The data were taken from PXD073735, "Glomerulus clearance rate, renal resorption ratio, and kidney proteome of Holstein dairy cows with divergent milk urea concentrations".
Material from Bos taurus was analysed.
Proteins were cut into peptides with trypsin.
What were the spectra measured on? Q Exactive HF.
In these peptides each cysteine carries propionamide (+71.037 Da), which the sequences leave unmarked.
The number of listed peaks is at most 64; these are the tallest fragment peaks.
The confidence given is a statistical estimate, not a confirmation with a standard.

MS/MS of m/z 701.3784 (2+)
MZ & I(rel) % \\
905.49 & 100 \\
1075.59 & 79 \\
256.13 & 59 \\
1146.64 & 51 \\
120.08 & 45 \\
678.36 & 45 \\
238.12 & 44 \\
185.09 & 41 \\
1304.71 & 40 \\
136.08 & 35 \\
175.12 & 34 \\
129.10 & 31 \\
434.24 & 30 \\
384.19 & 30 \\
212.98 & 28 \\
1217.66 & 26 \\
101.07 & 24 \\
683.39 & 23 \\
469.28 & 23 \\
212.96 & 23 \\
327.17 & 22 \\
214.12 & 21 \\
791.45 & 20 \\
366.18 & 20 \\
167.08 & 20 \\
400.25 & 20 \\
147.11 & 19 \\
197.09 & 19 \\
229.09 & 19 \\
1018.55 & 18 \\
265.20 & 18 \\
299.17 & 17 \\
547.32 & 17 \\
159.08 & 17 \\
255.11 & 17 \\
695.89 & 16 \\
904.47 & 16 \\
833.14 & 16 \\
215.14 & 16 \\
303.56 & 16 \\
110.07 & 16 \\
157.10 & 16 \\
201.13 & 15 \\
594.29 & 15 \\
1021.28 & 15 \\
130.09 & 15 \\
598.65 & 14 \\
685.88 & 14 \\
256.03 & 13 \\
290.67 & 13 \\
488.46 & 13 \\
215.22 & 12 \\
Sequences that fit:
- PSAAGINLMIGTTR | 99%
PTMs: none
Molecular formula: C59H104N18O19S
Bonds covered: 11 of 13
Protein: ATP-dependent RNA helicase A (DHX9, Q28141)
Protein positions: 1138-1151
Order not fixed by the main ion series: G11-T13
Peak annotations:
157.10 → a2
159.08 → internal SA
167.08 → b2-H2O
175.12 → y1
185.09 → b2
238.12 → b3-H2O
256.13 → b3
299.17 → a4
327.17 → b4
366.18 → b5-H2O
384.19 → b5
434.24 → y4
547.32 → y5
594.29 → b7-NH3
678.36 → y6
791.45 → y7
905.49 → y8
1075.59 → y10
1146.64 → y11
1217.66 → y12
1304.71 → y13